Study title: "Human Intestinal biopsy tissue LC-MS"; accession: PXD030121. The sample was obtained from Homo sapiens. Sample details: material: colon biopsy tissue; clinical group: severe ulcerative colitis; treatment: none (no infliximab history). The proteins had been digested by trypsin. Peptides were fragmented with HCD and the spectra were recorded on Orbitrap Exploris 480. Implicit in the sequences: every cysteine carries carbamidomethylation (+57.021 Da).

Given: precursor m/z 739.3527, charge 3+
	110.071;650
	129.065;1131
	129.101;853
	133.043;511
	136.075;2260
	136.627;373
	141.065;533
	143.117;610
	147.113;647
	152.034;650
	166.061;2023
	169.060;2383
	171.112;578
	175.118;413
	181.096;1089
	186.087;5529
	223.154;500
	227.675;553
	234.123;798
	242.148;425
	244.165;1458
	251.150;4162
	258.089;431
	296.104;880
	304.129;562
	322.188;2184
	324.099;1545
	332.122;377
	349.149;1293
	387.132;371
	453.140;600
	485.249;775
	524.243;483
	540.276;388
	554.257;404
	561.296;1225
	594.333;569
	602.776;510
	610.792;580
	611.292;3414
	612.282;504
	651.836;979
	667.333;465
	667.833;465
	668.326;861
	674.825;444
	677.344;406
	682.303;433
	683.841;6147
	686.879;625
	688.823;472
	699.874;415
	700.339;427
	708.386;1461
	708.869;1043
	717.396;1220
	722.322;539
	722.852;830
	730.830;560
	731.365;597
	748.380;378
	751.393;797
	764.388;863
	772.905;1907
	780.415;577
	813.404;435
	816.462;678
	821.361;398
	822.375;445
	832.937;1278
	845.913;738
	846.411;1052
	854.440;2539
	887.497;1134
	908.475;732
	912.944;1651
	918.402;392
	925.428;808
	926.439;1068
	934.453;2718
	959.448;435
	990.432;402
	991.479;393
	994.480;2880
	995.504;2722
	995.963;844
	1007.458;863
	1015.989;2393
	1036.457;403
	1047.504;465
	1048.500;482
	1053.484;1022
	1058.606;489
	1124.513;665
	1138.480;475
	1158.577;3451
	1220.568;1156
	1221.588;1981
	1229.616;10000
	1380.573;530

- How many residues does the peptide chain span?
  The peptide is 18 residues long.

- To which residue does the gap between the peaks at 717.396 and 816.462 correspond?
  That is a gap of 99.066, so it matches valine (V) (residue mass 99.068).

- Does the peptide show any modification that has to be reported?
  Yes; carbamylation on K10.

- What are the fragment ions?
  y1 +K 147.113
y2 +P 244.165
y5 +PGY 561.296
y6 +R 717.396
y7 +V 816.462
y8 +A 887.497
y9 +K(carb) 1058.606
y10(2+) +E 594.333
y11(2+) +D 651.836
y12(2+) +L 708.386
y13(2+) +E 772.905
y14(2+) +Y 854.440
y15(2+) +C 934.453
y16(2+) +Y 1015.989
b2 +GQ 186.087
b3 +Y 349.149
y1-H2O 129.101
y12-NH3(2+) 699.874
y13-NH3(2+) 764.388
y14-NH3(2+) 845.913
y16-NH3(2+) 1007.458
b2-NH3 169.060
b3-NH3 332.122
CYE internal 453.140
imm(C(cam)) 133.043
imm(Y) 136.075
y14-NH3(2+) M+1 846.411

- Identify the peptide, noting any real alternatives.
  GQYCYELDEK(carb)AVRPGYPK
Conf.: 90%
Alternatives: none